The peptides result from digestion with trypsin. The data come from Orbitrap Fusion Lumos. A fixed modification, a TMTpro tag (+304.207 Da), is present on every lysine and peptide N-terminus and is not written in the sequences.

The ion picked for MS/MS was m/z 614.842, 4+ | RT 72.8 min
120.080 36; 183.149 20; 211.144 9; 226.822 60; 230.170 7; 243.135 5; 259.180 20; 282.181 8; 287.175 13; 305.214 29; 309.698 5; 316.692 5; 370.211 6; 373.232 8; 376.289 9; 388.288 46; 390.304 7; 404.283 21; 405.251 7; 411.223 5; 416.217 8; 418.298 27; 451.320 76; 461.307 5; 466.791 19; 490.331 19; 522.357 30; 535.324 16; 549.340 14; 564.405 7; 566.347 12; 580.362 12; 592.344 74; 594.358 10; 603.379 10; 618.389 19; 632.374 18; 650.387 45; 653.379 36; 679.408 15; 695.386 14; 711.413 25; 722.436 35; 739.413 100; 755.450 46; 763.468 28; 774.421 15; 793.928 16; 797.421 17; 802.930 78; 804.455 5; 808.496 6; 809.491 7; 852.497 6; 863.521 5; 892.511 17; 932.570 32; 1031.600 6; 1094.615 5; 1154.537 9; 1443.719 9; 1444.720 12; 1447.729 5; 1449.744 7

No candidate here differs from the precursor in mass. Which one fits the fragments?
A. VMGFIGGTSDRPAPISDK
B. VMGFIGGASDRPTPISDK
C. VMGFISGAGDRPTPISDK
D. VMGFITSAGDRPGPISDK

VMGFIGGTSDRPAPISDK, option A. Totals of matched b and y ions: 15 for A, 12 for B, 12 for C and 11 for D.

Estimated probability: 99%
Annotation: y1 at 451.32, y2 at 566.35, y3 at 653.38, y5 at 863.52, y7 at 1031.60, y8++ at 594.36, y10++ at 695.39, y12++ at 774.42, y13++ at 802.93, b1 at 404.28, b2 at 535.32, b3 at 592.34, b4 at 739.41, b5 at 852.50, b13++ at 797.42, y13-H2O++ at 793.93, a1 at 376.29, internal-PI-CO at 183.15, internal-PI at 211.14, internal-API at 282.18, imm. F at 120.08, whole tag at 305.21